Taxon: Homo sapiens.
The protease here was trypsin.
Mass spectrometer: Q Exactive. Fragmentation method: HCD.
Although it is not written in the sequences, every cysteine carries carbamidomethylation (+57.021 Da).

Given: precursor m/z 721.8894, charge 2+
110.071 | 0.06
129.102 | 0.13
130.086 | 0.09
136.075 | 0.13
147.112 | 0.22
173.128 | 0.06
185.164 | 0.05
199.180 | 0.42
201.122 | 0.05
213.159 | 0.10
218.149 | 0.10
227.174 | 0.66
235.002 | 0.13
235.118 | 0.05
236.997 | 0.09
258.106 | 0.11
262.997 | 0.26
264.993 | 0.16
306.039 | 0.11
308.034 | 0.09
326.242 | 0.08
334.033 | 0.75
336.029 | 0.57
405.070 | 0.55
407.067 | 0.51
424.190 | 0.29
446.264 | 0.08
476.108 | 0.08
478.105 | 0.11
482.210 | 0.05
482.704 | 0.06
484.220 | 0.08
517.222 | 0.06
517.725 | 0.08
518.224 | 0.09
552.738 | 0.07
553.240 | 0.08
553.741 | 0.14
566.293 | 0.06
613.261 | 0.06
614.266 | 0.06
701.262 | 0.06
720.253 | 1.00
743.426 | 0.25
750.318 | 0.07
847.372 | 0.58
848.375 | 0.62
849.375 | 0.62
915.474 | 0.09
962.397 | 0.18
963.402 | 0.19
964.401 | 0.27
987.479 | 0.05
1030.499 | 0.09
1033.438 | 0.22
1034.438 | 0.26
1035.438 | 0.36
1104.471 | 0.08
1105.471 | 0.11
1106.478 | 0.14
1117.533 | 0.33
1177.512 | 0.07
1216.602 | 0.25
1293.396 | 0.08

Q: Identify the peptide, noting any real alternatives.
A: ILVSDGDPTVGELK
P(correct): 99%

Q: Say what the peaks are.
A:
* 227.174 = b2
* 199.180 = a2
* 1117.533 = y11
* 1216.602 = y12
* 743.426 = y7
* 147.112 = y1
* 129.102 = y1-H2O
* 915.474 = y9
* 130.086 = y1-NH3
* 1030.499 = y10
* 326.242 = b3

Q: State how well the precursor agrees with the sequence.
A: Compared with the calculated m/z (721.8905), the error amounts to -1.5 ppm.

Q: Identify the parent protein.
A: Inter-alpha-trypsin inhibitor heavy chain H2 (ITIH2, P19823), residues 417 to 430.